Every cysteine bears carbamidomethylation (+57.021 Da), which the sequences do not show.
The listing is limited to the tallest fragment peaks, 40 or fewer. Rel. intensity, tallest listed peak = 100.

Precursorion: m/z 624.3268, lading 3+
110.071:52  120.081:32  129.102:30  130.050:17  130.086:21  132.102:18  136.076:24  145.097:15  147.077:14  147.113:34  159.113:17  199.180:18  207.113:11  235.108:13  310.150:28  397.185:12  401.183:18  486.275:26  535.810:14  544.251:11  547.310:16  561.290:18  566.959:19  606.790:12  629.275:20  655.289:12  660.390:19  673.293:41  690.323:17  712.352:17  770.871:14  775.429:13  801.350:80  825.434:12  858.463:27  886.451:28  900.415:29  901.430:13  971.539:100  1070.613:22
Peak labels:
y1 +K	147.113
y5	547.310
y6 +I	660.390
y7 +D	775.429
y8 +T[Dehydrated]	858.463
y9 +L	971.539
y9++	486.275
y10 +V	1070.613
y10++	535.810
y15+++	566.959
b3 +TAH	310.150
b4 +S	397.185
b5 +F	544.251
b6 +E	673.293
b7 +Q	801.350
b7++	401.183
b8 +V	900.415
b14++	770.871
y1-H2O	129.102
y1-NH3	130.086
b6-H2O	655.289
a2	145.097
int(SF-CO)	207.113
int(SF)	235.108
immonium H	110.071
immonium F	120.081
Possible sequences:
- TAHSFEQVLT[Dehydrated]DITDAIK, 85%
PTMs: dehydration on T10
Molecular formula: C83H131N21O28
Intensity explained: 74%
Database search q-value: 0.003
Source protein: Serine/threonine-protein kinase DCLK1 (Dclk1, Q9JLM8)
Position in protein: 209-225
Residues the ladder does not order: T1-A2, T13-D14, A15-I16

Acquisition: The sample material stems from Mus musculus. Enzymatic digestion was performed using trypsin. The instrument was Orbitrap Exploris 480, and the fragmentation method was HCD.